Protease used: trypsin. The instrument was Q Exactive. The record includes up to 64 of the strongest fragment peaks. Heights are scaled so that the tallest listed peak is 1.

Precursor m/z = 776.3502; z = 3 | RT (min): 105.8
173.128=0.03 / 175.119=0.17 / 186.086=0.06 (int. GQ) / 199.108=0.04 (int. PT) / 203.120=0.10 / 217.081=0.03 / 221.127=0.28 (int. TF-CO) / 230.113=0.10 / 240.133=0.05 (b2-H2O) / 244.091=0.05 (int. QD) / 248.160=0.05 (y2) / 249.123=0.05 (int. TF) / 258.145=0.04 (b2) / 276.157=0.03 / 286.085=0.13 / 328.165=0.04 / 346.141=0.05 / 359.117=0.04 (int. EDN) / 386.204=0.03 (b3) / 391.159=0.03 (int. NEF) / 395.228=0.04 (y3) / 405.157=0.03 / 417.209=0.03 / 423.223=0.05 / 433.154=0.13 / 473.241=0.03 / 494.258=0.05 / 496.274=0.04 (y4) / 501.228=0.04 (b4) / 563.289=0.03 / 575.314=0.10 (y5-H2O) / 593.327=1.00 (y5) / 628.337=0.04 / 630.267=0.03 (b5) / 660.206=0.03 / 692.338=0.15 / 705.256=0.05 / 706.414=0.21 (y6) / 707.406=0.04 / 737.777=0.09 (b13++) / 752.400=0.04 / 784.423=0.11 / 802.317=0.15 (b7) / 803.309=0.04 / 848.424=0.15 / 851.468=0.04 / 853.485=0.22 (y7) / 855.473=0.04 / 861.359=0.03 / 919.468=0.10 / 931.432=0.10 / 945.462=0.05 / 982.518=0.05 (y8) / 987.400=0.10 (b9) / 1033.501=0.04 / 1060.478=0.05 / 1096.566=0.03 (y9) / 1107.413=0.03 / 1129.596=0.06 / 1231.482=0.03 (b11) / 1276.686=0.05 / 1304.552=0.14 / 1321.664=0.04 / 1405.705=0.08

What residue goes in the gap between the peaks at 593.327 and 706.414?
The difference is 113.087, which corresponds to leucine or isoleucine (L/I), residue mass 113.084.

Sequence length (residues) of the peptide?
Residues: 20.

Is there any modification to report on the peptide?
No.

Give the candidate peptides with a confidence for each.
KEQDEGDGQEDNEFIPTFTK, probability 0.99

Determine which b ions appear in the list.
b2, b3, b4, b5, b7, b9, b11 and b13.